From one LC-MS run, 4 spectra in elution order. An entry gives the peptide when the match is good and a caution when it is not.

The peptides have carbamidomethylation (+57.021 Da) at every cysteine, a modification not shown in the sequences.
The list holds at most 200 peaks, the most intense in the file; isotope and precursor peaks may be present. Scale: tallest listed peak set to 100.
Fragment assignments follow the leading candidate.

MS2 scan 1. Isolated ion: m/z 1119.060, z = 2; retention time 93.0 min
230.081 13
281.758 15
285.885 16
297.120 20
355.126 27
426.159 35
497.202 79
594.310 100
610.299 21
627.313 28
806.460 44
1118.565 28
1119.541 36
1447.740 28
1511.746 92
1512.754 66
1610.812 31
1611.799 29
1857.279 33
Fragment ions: y6 = 594.310 | y8 = 806.460 | y15 = 1511.746 | y16 = 1610.812 | b7 = 627.313 | y15-CH4SO = 1447.740 | b3-H2O = 297.120 | b4-NH3 = 355.126 | b5-NH3 = 426.159 | b6-NH3 = 497.202 | y15 13C = 1512.754
Possible peptides: {"QADGAALVSSGNNM(ox)VLVTATSSK": "low, 60%"}
Neutral mass: 2236.105 Da

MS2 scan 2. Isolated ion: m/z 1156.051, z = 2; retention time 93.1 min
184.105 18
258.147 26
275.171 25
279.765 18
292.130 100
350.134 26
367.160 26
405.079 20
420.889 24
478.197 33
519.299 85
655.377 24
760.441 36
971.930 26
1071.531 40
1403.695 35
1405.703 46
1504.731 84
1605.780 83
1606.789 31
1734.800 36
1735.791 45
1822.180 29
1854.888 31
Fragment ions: y2 = 275.171 | y4 = 519.299 | y6 = 760.441 | y12 = 1403.695 | y13 = 1504.731 | y14 = 1605.780 | y15 = 1734.800 | b3 = 350.134 | b4 = 478.197 | y2-NH3 = 258.147 | int. YQ = 292.130 | y14 13C = 1606.789 | y15 13C = 1735.791
Possible peptides: {"ADYQVETTGNNETQLQMIQK": "fairly high, 90%"}
Modifications: none
Intensity explained: 68%
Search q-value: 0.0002
Taxon: Bdellovibrio bacteriovorus
Neutral mass: 2310.087 Da

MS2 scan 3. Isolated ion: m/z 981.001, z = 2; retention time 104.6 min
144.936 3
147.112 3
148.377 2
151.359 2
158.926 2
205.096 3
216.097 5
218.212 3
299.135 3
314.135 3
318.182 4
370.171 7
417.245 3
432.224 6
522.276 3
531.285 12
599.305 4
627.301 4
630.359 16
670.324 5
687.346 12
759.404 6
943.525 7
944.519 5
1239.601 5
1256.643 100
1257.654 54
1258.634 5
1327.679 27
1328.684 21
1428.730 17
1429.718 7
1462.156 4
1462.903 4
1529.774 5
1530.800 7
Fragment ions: y1 = 147.112 | y4 = 417.245 | y5 = 531.285 | y6 = 630.359 | y7 = 759.404 | y9 = 943.525 | y12 = 1256.643 | y13 = 1327.679 | y14 = 1428.730 | y15 = 1529.774 | b2 = 205.096 | b3 = 318.182 | b4 = 432.224 | y12-NH3 = 1239.601 | b7-H2O = 687.346 | int. NT = 216.097 | int. PSE = 314.135 | int. PSEALE = 627.301 | y12 13C = 1257.654 | y13 13C = 1328.684
Possible peptides: {"FGINTTAPSEALEVNGNVK": "high, 99%"}
Modifications: none
Intensity explained: 82%
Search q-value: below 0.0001
Taxon: Bdellovibrio bacteriovorus
Neutral mass: 1959.987 Da

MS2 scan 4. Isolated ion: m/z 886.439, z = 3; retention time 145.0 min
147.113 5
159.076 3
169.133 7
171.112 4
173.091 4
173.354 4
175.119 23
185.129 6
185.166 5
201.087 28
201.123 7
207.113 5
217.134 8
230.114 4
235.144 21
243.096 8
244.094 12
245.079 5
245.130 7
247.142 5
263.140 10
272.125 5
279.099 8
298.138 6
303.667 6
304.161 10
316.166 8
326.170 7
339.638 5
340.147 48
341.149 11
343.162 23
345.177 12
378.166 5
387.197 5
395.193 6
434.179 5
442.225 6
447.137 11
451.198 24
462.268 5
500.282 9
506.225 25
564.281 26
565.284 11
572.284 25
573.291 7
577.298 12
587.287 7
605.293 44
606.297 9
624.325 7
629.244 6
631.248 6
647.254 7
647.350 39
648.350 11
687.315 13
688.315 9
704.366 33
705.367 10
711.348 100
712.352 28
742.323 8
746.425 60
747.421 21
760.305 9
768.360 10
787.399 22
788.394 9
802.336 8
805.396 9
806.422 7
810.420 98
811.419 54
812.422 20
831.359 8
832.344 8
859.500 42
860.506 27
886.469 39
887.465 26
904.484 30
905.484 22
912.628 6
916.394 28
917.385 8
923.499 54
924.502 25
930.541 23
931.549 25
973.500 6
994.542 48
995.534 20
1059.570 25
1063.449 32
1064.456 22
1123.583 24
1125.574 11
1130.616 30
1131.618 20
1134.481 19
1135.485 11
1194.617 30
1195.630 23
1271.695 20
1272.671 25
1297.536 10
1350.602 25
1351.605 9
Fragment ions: y1 = 175.119 | y2 = 304.161 | y3 = 451.198 | y4 = 564.281 | y5 = 711.348 | y6 = 810.420 | y7 = 923.499 | y8 = 994.542 | y9 = 1123.583 | y10 = 1194.617 | b2 = 263.140 | b3 = 378.166 | b4 = 506.225 | b5 = 605.293 | b6 = 704.366 | b8 = 904.484 | b12 = 1350.602 | y3-CH4SO = 387.197 | y4-CH4SO = 500.282 | y5-CH4SO = 647.350 | y6-CH4SO = 746.425 | y7-CH4SO = 859.500 | y8-CH4SO = 930.541 | y10-CH4SO = 1130.616 | b2-H2O = 245.130 | b5-H2O = 587.287 | b7-H2O = 787.399 | b9-H2O = 973.500 | a2 = 235.144 | a5 = 577.298 | int. AE-CO = 173.091 | int. IA = 185.129 | int. AE = 201.087 | int. VT = 201.123 | int. DQ = 244.094 | int. DE = 245.079 | int. VF = 247.142 | int. AEA = 272.125 | int. VDQ = 343.162 | int. SDDE = 447.137 | y4 13C = 565.284 | b5 13C = 606.297 | y5-CH4SO 13C = 648.350 | b6 13C = 705.367 | y5 13C = 712.352 | y6 13C = 811.419 | y6 13C2 = 812.422 | y7-CH4SO 13C = 860.506 | b8 13C = 905.484 | y7 13C = 924.502 | y8-CH4SO 13C = 931.549 | y10-CH4SO 13C = 1131.618 | y10 13C = 1195.630 | b12 13C = 1351.605
Possible peptides: {"YVDQVVTVSDDEIAEAIVFLM(ox)ER": "high, 99%"}
Modifications: oxidation on M21
Intensity explained: 66%
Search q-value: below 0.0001
Taxon: Bdellovibrio bacteriovorus
Neutral mass: 2656.295 Da
Further peaks fit a co-eluting peptide: YDYGVGLFPFAEYAFNDDYSFR/3 at m/z 886.06, with b2 = 279.099 | y4 = 572.284 | y5 = 687.315 | b7 = 768.360 | y6 = 802.336 | y8 = 1063.449 | y9 = 1134.481

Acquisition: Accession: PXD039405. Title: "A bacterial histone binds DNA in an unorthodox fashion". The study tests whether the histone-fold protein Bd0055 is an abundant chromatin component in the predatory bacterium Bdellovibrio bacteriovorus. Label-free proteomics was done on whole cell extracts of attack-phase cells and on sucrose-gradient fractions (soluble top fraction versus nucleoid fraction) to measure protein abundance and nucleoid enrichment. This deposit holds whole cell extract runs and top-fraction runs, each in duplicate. Conditions of this sample: organism: Bdellovibrio bacteriovorus; material: cells; extract: whole cell extract; method: Q Exactive, HCD, 120 min gradient. Protein digestion was performed with trypsin. For these spectra the fragmentation method was HCD.